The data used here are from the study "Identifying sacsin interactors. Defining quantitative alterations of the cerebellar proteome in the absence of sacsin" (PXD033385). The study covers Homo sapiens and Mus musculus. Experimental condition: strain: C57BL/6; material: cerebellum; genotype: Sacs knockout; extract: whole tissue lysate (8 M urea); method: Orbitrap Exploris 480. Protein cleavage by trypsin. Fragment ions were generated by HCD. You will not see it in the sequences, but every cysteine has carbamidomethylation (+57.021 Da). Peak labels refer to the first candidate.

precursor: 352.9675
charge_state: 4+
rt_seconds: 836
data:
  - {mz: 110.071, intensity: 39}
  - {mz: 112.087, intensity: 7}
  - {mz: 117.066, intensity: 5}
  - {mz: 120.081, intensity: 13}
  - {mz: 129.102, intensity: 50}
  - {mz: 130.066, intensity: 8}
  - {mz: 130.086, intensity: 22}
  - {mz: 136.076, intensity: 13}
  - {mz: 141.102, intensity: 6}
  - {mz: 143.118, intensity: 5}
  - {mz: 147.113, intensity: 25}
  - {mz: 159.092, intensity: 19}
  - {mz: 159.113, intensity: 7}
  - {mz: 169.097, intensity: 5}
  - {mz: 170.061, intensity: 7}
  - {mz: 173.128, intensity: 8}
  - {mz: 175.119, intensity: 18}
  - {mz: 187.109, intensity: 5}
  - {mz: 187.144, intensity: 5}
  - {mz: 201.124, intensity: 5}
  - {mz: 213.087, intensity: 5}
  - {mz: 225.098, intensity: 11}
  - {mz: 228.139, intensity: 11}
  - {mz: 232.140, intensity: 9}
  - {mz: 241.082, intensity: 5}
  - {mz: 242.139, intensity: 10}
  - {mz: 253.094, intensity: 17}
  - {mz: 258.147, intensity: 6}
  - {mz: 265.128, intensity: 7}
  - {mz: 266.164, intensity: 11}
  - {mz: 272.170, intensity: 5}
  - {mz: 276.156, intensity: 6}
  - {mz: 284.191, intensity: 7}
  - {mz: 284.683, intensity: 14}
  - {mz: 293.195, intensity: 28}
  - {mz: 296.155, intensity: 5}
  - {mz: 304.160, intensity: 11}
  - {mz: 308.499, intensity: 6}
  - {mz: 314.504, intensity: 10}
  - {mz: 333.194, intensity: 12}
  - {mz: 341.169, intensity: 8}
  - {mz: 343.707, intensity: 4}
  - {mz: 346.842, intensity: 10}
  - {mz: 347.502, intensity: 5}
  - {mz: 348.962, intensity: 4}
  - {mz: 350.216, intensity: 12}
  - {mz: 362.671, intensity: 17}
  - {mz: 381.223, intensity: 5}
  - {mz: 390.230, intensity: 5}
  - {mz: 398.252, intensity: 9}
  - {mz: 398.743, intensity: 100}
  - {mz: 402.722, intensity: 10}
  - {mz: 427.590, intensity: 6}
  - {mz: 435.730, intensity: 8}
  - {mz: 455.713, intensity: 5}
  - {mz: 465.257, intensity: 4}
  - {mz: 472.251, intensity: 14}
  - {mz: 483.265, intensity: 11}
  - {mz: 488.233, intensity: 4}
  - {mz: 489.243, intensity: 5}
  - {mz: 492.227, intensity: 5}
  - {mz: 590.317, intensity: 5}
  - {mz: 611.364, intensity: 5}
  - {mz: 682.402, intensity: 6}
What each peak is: y1 +R at 175.119, y2 +P at 272.170, y6++ at 350.216, y7++ +P at 398.743, y7+++ at 266.164, y11+++ at 427.590, y5-NH3 at 611.364, y6-NH3 at 682.402, y7-NH3++ at 390.230, b4-NH3 at 483.265, b4-NH3++ at 242.139, Imm-R-NH3 at 112.087
Best hit: KRQSLPASIRPR, 0.90
Theoretical neutral mass: 1407.8423 Da | Precursor error: -1.0 ppm | Matched intensity: 27% | Cleavages seen: 5 of 11 | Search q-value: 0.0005 | From protein: MAP7 domain-containing protein 1 (Map7d1, A2AJI0) | Location: 441-452 | Order not shown by the fragments: R2-L5, A7-R10